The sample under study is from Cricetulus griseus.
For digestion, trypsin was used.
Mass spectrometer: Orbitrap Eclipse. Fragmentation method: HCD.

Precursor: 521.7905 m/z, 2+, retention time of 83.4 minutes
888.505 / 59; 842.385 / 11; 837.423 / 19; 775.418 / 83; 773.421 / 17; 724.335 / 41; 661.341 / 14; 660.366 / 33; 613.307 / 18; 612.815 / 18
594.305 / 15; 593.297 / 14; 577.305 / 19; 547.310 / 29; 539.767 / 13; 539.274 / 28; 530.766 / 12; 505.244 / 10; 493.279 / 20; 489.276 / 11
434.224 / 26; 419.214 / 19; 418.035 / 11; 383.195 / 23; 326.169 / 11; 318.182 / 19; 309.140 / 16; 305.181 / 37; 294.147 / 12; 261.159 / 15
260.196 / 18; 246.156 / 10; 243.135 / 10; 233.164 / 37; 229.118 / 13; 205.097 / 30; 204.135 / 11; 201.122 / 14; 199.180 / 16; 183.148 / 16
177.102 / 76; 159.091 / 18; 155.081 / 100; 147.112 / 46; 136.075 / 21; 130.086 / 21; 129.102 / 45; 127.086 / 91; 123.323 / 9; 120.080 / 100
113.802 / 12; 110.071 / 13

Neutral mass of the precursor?
1041.566 Da, calculated as (m/z − 1.00728) × 2.

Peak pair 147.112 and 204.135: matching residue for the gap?
Peak-to-peak difference 57.023; matches glycine (G), residue mass 57.021.

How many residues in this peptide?
Number of residues: 10.

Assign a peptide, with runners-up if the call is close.
GPLDLIETGK, 0.99

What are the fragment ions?
b2 at 155.081 | a2 at 127.086 | y7 at 775.418 | y8 at 888.505 | y1 at 147.112 | y1-H2O at 129.102 | y3 at 305.181 | y5 at 547.310 | y4 at 434.224 | b4 at 383.195 | y1-NH3 at 130.086 | y9^2+ at 493.279 | y2 at 204.135 | internal PLD at 326.169
Probably mixed in: GFIMAEVM[Oxidation]K, 2+, precursor 521.26. Ions: b2 at 205.097 | y2 at 294.147 | b3 at 318.182 | y5 at 593.297 | y6 at 724.335 | y7 at 837.423